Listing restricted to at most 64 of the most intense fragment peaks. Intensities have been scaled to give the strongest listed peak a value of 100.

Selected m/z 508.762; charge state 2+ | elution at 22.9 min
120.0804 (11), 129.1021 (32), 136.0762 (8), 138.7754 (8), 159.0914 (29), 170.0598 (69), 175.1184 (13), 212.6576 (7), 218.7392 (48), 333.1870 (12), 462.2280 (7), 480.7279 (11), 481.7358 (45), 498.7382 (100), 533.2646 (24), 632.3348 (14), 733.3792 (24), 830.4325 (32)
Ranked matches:
1. WPTVAESAR | secure
Modifications: none
Intensity explained: 32%
Measured neutral mass: 1015.509 Da
Stretches of unproven order: S7-A8
Fragment annotation:
159.09 → imm W
175.12 → y1
333.19 → y3
462.23 → y4
533.26 → y5
632.33 → y6
733.38 → y7
830.43 → y8

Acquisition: Protein cleavage by trypsin. Recorded with HCD fragmentation (instrument: Q Exactive).